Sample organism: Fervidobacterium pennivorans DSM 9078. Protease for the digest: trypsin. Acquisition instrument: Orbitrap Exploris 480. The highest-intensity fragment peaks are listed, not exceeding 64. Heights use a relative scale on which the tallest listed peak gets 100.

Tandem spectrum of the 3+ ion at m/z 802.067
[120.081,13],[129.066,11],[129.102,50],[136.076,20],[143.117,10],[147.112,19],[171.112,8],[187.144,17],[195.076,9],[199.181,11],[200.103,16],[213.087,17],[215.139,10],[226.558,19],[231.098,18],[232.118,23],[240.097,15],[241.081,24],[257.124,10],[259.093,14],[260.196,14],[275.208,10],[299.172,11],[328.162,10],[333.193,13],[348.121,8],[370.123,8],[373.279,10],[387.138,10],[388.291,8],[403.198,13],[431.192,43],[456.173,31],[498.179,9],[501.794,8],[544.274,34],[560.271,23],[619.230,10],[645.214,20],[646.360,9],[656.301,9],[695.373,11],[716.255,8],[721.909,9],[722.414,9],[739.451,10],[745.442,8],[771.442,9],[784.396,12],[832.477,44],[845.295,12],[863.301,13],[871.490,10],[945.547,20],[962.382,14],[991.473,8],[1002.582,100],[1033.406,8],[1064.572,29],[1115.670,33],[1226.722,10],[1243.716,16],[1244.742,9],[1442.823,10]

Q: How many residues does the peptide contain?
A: Residue count: 21.

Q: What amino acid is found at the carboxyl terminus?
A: Lysine (K).

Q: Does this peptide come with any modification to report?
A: Yes. Present: oxidation on M5.

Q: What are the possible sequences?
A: EEEQM[+15.9949]AEVAQQIGISVEELKK
Match probability: 99%
Runners-up: none in contention

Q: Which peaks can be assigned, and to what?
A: 129.102 [y1-H2O]; 143.117 [int. VA-CO]; 147.112 [y1]; 171.112 [int. VA]; 200.103 [int. AQ]; 231.098 [a2]; 241.081 [b2-H2O]; 257.124 [int. QQ]; 259.093 [b2]; 275.208 [y2]; 299.172 [int. VAQ]; 328.162 [int. AQQ]; 348.121 [int. M[+15.9949]AE]; 370.123 [b3-H2O]; 388.291 [y3]; 498.179 [b4-H2O]; 501.794 [y9²⁺]; 645.214 [b5-H2O]; 716.255 [b6-H2O]; 721.909 [y13²⁺]; 722.414 [y13²⁺ 13C]; 745.442 [y6]; 771.442 [y14²⁺]; 832.477 [y7]; 845.295 [b7-H2O]; 863.301 [b7]; 871.490 [y16²⁺]; 945.547 [y8]; 962.382 [b8]; 1002.582 [y9]; 1033.406 [b9]; 1064.572 [y19-H2O²⁺]; 1115.670 [y10]; 1226.722 [y11-NH3]; 1243.716 [y11]; 1442.823 [y13]

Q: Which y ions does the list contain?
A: y1, y2, y3, y6, y7, y8, y9, y10, y11, y13, y14 and y16.

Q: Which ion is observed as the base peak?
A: The ion at m/z 1002.582 is y9, corresponding to the last 9 residues (GISVEELKK), charge 1+.

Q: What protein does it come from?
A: Pyruvate, phosphate dikinase (Ferpe_0884, H9UBV4), residues 636 to 656.

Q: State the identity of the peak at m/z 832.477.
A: m/z 832.477 is identified as y7, representing the last 7 residues (SVEELKK), charge 1+.